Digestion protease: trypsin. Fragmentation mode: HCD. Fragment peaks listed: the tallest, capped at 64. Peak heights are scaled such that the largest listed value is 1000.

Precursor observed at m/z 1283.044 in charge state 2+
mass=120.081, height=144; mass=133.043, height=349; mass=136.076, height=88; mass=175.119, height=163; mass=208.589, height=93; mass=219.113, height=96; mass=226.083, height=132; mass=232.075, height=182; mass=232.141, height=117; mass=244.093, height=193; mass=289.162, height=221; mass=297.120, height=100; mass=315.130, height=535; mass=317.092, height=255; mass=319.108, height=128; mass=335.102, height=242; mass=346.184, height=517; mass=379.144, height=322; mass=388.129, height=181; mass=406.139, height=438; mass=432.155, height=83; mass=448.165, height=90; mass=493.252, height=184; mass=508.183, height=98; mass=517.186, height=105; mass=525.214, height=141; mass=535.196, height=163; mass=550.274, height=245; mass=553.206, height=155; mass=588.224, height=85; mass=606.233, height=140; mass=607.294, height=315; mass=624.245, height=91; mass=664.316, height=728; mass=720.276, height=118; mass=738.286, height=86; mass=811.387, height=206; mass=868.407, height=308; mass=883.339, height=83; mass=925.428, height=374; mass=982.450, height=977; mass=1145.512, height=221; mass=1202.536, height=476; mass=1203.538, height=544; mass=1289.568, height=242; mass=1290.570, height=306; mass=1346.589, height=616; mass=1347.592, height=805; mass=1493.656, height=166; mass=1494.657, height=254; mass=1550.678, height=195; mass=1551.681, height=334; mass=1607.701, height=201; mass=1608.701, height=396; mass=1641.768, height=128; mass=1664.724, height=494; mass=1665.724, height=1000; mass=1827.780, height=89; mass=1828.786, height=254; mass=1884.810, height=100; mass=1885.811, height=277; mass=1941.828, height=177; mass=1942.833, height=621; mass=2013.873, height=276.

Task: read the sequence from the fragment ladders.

Precursor m/z = 1283.044, charge = 2+, neutral mass = 2564.073 Da.

We read the y series from the C-terminus, starting from water plus a proton (19.018):
y1 175.119: +156.101 = R
y2 232.141: +57.022 = G
y3 289.162: +57.021 = G
y4 346.184: +57.022 = G
y5 493.252: +147.068 = F
y6 550.274: +57.022 = G
y7 607.294: +57.020 = G
y8 664.316: +57.022 = G
y9 811.387: +147.071 = F
y10 868.407: +57.020 = G
y11 925.428: +57.021 = G
y12 982.450: +57.022 = G
y13 1145.512: +163.062 = Y
y14 1202.536: +57.024 = G
y15 1289.568: +87.032 = S
y16 1346.589: +57.021 = G
y17 1493.656: +147.067 = F
y18 1550.678: +57.022 = G
y19 1607.701: +57.023 = G
y20 1664.724: +57.023 = G
y21 1827.780: +163.056 = Y
y22 1884.810: +57.030 = G
y23 1941.828: +57.018 = G
End of the y ladder to MH+: 623.25 = a gap, left open

In the b series, reading runs from the N-terminus and begins at a proton (1.007):
b ion 335.102: +334.095 = a gap, left open
b ion 406.139: +71.037 = A
b ion 553.206: +147.067 = F
b ion 624.245: +71.039 = A
b ion 738.286: +114.041 = possibly N, or G + G

What the steps support is <gap 334.095>AFAGGYGGGFGSGYGGGFGGGFGGGR; they leave the rest open.

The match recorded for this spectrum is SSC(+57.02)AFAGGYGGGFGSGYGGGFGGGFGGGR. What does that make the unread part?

The gap of 334.095 is SSC(+57.02), calculated 334.095.
The whole peptide comes to 2564.056 Da, against 2564.073 measured.

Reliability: 99%
Peaks accounted for:
ion	m/z
immonium F	120.081
immonium C(cam)	133.043
immonium Y	136.076
y1	175.119
int AF	219.113
int C(+57.02)A	232.075
y2	232.141
y3	289.162
b3-H2O	317.092
int SC(+57.02)A	319.108
b3	335.102
y4	346.184
int C(+57.02)AF	379.144
b4-H2O	388.129
b4	406.139
y5	493.252
a5	525.214
b5-H2O	535.196
y6	550.274
b5	553.206
b6-H2O	606.233
y7	607.294
b6	624.245
y8	664.316
b8-H2O	720.276
b8	738.286
y9	811.387
y10	868.407
b9-H2O	883.339
y11	925.428
y12	982.450
y13	1145.512
y14	1202.536
y14 isotope	1203.538
y15	1289.568
y15 isotope	1290.570
y16	1346.589
y16 isotope	1347.592
y17	1493.656
y17 isotope	1494.657
y18	1550.678
y18 isotope	1551.681
y19	1607.701
y20	1664.724
y21	1827.780
y22	1884.810
y23	1941.828